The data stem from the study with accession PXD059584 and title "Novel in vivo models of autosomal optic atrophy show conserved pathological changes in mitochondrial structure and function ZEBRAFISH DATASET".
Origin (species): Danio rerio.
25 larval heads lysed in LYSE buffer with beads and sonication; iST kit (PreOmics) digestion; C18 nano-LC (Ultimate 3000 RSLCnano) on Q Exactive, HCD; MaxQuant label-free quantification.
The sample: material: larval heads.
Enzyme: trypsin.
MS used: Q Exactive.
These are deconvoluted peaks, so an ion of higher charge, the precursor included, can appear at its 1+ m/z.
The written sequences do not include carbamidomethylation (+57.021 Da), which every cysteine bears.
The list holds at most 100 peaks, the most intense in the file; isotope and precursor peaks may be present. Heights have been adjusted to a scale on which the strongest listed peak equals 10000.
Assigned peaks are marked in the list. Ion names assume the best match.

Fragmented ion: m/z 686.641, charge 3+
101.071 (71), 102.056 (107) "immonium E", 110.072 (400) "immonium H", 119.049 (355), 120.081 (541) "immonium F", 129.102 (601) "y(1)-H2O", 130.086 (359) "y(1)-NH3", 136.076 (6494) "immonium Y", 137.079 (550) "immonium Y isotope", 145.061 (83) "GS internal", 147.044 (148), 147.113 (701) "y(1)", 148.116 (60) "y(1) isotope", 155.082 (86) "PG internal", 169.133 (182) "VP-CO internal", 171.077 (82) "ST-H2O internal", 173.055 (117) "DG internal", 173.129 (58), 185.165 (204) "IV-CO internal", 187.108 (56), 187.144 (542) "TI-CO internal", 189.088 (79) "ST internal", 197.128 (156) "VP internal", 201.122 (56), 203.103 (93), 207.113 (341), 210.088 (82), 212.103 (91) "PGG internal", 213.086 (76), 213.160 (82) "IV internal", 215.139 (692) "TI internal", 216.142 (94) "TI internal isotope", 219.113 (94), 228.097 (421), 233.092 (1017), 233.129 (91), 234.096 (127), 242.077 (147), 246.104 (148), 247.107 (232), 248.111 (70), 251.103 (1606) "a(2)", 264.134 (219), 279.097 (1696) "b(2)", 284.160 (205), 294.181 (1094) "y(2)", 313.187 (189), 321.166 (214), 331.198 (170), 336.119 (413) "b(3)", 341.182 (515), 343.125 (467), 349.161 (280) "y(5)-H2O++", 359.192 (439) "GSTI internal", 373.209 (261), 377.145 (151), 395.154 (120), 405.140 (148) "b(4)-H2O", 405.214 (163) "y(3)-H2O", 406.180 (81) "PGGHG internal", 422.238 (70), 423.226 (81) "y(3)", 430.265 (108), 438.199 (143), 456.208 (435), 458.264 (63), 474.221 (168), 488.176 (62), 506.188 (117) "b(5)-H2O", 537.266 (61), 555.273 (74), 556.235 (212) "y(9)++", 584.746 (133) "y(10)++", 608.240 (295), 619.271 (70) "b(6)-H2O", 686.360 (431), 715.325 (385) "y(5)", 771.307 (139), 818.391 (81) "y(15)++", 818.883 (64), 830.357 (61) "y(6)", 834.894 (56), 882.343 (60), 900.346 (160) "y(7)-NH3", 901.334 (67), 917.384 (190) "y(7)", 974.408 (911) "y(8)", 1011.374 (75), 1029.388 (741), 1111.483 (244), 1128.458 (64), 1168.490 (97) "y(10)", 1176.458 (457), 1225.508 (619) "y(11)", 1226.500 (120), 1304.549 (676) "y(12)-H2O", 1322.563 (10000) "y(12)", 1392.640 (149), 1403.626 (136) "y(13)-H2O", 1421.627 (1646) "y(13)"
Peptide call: YDGSTIVPGGHGSDYEEFK
Probability correct: 99%
Mods: none; Theoretical neutral mass: 2056.9014 Da; Intensity explained: 77%; Source protein: Coactosin-like protein (cotl1, Q6PFT7); Measured neutral mass: 2056.901 Da; Order taken from the database: Y1-D2, T5-I6, Y15-E16